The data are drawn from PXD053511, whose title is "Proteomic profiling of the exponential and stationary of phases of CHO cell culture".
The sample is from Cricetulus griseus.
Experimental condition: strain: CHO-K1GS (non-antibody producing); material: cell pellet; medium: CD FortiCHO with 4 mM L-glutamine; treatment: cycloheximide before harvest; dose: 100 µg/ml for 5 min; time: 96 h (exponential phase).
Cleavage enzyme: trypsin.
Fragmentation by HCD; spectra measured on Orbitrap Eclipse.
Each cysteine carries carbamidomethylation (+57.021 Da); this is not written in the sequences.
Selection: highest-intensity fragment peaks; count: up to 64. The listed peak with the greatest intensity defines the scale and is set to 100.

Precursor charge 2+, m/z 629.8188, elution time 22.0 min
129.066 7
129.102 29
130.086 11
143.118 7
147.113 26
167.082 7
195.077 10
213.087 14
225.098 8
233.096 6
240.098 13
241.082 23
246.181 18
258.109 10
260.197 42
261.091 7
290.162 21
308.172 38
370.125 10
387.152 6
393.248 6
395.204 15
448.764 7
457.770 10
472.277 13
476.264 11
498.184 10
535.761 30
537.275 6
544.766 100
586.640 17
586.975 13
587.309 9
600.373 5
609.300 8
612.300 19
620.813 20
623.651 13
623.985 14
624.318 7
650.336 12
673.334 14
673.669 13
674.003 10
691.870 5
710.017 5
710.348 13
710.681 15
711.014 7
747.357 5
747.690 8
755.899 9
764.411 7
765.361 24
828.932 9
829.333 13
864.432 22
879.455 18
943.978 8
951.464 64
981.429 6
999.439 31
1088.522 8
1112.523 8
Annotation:
ion	m/z
y1	147.113
y2	260.197
y6	650.336
y7	765.361
y8	864.432
y9	951.464
y10	1088.522
y10^2+	544.766
b3	308.172
b4	395.204
b6	609.300
b10	999.439
b11	1112.523
y1-H2O	129.102
y1-NH3	130.086
y7-H2O	747.357
y10-H2O^2+	535.761
b3-H2O	290.162
b10-H2O	981.429
a2	143.118
parent-H2O^2+	620.813
internal HS	225.098
Hits:
  GIHSVDSSTDIK (high)
Mods: none
Molecular formula: C52H87N15O21
Explained intensity: 55%
Bonds covered: 7 of 11
Measured neutral mass: 1257.623 Da